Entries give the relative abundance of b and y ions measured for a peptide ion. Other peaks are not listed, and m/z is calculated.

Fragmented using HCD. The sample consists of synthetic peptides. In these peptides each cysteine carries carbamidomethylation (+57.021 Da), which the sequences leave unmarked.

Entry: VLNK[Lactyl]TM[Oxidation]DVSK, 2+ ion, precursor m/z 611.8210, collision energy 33
(147.113 19) = y(1)
(213.160 54) = b(2)
(234.145 45) = y(2)
(298.141 7) = y(5)++
(327.203 11) = b(3)
(333.213 18) = y(3)
(448.240 18) = y(4)
(448.723 9) = y(7)++
(505.745 17) = y(8)++
(527.319 8) = b(4)
(562.287 12) = y(9)++
(595.276 30) = y(5)
(628.366 2) = b(5)
(696.323 88) = y(6)
(890.429 4) = b(7)
(896.439 40) = y(7)
(1010.482 100) = y(8)
(1123.566 14) = y(9)

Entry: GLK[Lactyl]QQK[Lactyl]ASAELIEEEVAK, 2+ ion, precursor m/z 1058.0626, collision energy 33
(147.113 13) = y(1)
(171.113 12) = b(2)
(218.150 47) = y(2)
(317.218 22) = y(3)
(371.229 100) = b(3)
(446.261 27) = y(4)
(499.287 17) = b(4)
(575.304 30) = y(5)
(593.309 5) = b(10)++
(627.346 14) = b(5)
(704.346 54) = y(6)
(817.430 29) = y(7)
(827.462 9) = b(6)
(898.499 4) = b(7)
(930.514 27) = y(8)
(985.531 4) = b(8)
(1059.557 26) = y(9)
(1130.594 27) = y(10)
(1185.611 4) = b(10)
(1217.626 73) = y(11)
(1288.663 79) = y(12)
(1298.695 3) = b(11)
(1488.779 38) = y(13)
(1616.838 16) = y(14)
(1744.896 7) = y(15)

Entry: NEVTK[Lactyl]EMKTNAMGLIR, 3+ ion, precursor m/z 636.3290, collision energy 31
(175.119 21) = y(1)
(244.093 49) = b(2)
(288.203 2) = y(2)
(343.161 7) = b(3)
(387.187 1) = b(6)++
(444.209 1) = b(4)
(502.289 1) = y(9)++
(567.279 1) = b(9)++
(567.810 1) = y(10)++
(644.325 1) = b(5)
(725.339 2) = b(12)++
(782.913 100) = y(13)++
(810.392 3) = b(14)++
(832.447 18) = y(14)++
(896.968 7) = y(15)++
(904.408 1) = b(7)

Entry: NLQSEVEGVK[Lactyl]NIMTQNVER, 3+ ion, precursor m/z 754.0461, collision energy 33
(175.119 43) = y(1)
(228.134 17) = b(2)
(304.162 10) = y(2)
(356.193 16) = b(3)
(403.230 5) = y(3)
(517.273 15) = y(4)
(572.267 11) = b(5)
(645.331 17) = y(5)
(746.379 63) = y(6)
(800.378 6) = b(7)
(844.935 7) = y(14)++
(857.400 10) = b(8)
(877.420 100) = y(7)
(956.468 11) = b(9)
(990.504 16) = y(8)
(1304.663 17) = y(10)
(1460.753 6) = y(12)

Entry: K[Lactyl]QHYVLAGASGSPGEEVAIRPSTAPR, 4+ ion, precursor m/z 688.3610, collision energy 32
(175.119 77) = y(1)
(262.152 18) = y(7)+++
(281.157 4) = b(6)+++
(329.182 16) = b(2)
(343.209 1) = y(3)
(364.690 3) = b(5)++
(421.232 7) = b(6)++
(444.257 3) = y(4)
(456.751 7) = b(7)++
(466.241 10) = b(3)
(484.785 11) = y(9)++
(485.261 9) = b(8)++
(493.935 57) = y(14)+++
(522.946 1) = y(15)+++
(531.289 1) = y(5)
(534.320 25) = y(10)++
(564.296 29) = b(10)++
(598.841 5) = y(11)++
(628.341 12) = y(6)
(629.304 7) = b(4)
(636.323 2) = b(12)++
(663.362 4) = y(12)++
(691.873 37) = y(13)++
(728.373 16) = b(5)
(740.399 100) = y(14)++
(783.915 16) = y(15)++
(803.412 15) = b(23)+++
(812.426 67) = y(16)++
(841.457 20) = b(6)
(842.402 2) = b(16)++
(855.942 62) = y(17)++
(859.442 2) = b(25)+++
(891.461 13) = y(18)++
(912.494 28) = b(7)
(919.971 14) = y(19)++
(955.490 6) = y(20)++
(968.564 10) = y(9)
(969.515 20) = b(8)
(1040.552 6) = b(9)
(1067.632 6) = y(10)
(1271.638 1) = b(12)
(1479.791 2) = y(14)

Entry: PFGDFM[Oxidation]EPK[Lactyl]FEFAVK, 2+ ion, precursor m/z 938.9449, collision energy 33
(147.113 100) = y(1)
(245.128 6) = b(2)
(246.181 52) = y(2)
(302.150 4) = b(3)
(317.218 44) = y(3)
(417.177 7) = b(4)
(564.245 12) = b(5)
(780.839 34) = b(12)++
(1137.492 16) = b(9)
(1560.672 12) = b(12)
(1631.709 16) = b(13)

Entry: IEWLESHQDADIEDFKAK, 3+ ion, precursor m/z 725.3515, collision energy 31
(147.113 25) = y(1)
(218.150 9) = y(2)
(243.134 90) = b(2)
(346.245 9) = y(3)
(425.737 3) = y(7)++
(429.213 33) = b(3)
(493.313 30) = y(4)
(512.248 2) = b(8)++
(518.769 2) = y(9)++
(569.762 2) = b(9)++
(576.283 4) = y(10)++
(608.340 13) = y(5)
(640.312 11) = y(11)++
(662.794 1) = b(11)++
(671.340 1) = b(5)
(708.841 13) = y(12)++
(719.336 19) = b(12)++
(737.383 20) = y(6)
(752.357 13) = y(13)++
(816.879 14) = y(14)++
(841.371 1) = b(14)++
(873.421 34) = y(15)++
(966.460 100) = y(16)++
(1014.471 1) = b(17)++
(1030.982 18) = y(17)++
(1036.531 9) = y(9)
(1138.516 2) = b(9)
(1151.558 16) = y(10)
(1209.553 4) = b(10)
(1279.616 5) = y(11)
(1324.580 8) = b(11)
(1416.675 4) = y(12)
(1503.707 5) = y(13)
(1632.750 3) = y(14)

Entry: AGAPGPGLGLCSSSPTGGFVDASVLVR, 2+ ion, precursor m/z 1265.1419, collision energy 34
(175.119 99) = y(1)
(274.187 16) = y(2)
(621.336 18) = b(8)
(644.409 73) = y(6)
(1088.557 20) = y(22)++
(1119.616 21) = y(11)
(1165.594 88) = y(24)++
(1317.716 100) = y(13)
(1404.748 26) = y(14)
(1491.780 30) = y(15)
(1578.812 46) = y(16)
(1738.843 42) = y(17)
(1851.927 16) = y(18)
(1908.948 25) = y(19)

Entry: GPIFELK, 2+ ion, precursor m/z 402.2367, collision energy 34
(147.113 63) = y(1)
(155.081 100) = b(2)
(260.197 81) = y(2)
(268.166 4) = b(3)
(373.726 7) = y(6)++
(389.239 17) = y(3)
(536.308 55) = y(4)
(649.392 35) = y(5)

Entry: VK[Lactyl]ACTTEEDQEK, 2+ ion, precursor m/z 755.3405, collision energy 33
(147.113 6) = y(1)
(276.155 5) = y(2)
(300.192 100) = b(2)
(371.229 39) = b(3)
(404.214 15) = y(3)
(439.691 1) = y(7)++
(519.241 23) = y(4)
(648.284 24) = y(5)
(777.326 18) = y(6)
(878.374 34) = y(7)
(979.421 45) = y(8)

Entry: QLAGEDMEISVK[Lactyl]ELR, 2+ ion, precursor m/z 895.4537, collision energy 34
(175.119 35) = y(1)
(242.150 52) = b(2)
(288.203 27) = y(2)
(313.187 20) = b(3)
(370.208 2) = b(4)
(417.246 12) = y(3)
(499.251 3) = b(5)
(614.278 2) = b(6)
(617.362 30) = y(4)
(716.430 19) = y(5)
(803.462 100) = y(6)
(916.546 73) = y(7)
(1045.589 59) = y(8)
(1176.629 64) = y(9)
(1291.656 75) = y(10)
(1420.699 19) = y(11)
(1477.720 65) = y(12)
(1548.757 99) = y(13)
(1661.841 3) = y(14)